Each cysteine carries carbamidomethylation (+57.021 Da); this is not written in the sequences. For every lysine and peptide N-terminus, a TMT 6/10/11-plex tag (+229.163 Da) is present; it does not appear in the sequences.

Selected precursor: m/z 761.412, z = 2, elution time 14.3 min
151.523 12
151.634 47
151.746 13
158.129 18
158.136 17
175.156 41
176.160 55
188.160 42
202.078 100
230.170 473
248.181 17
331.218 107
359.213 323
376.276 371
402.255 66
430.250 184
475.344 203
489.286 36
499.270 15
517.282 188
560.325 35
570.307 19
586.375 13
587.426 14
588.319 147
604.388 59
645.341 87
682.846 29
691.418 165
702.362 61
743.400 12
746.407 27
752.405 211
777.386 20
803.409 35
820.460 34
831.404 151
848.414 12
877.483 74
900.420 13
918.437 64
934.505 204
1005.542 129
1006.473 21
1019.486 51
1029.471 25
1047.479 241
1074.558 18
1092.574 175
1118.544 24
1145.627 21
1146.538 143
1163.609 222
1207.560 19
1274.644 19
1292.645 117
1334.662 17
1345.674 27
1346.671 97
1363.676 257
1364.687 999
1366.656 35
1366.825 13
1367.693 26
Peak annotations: {"230.17": "whole tag", "376.28": "y1", "359.21": "b1", "1047.48": "b9", "1163.61": "y10", "752.41": "prec-H2O^2", "934.51": "y7", "475.34": "y2", "517.28": "b3", "430.25": "b2", "1092.57": "y9", "691.42": "y4", "831.40": "b7", "588.32": "b4", "1146.54": "b10", "1005.54": "y8", "331.22": "a1", "645.34": "b5", "877.48": "y6", "402.26": "a2", "918.44": "b8", "702.36": "b6", "604.39": "y3", "1019.49": "a9", "489.29": "a3", "803.41": "a7", "560.33": "a4", "820.46": "y5", "1029.47": "b9-H2O", "570.31": "b4-H2O", "1074.56": "y9-H2O", "499.27": "b3-H2O", "900.42": "b8-H2O", "586.38": "y3-H2O"}
Candidate peptides:
1. Q(deam)ASAGGESEVK (confidence 99%)
Modified residues: deamidation on Q1 | Elemental formula: C58[13C]8H110N14[15N]2O24 | Bond coverage: 10 of 10 | Observed mass: 1520.809 Da

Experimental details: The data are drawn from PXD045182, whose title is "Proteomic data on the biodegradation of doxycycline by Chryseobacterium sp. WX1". The origin of the sample is Chryseobacterium sp. P567. The digesting enzyme was trypsin. The instrument in this experiment was Orbitrap Exploris 480; ions were fragmented by HCD.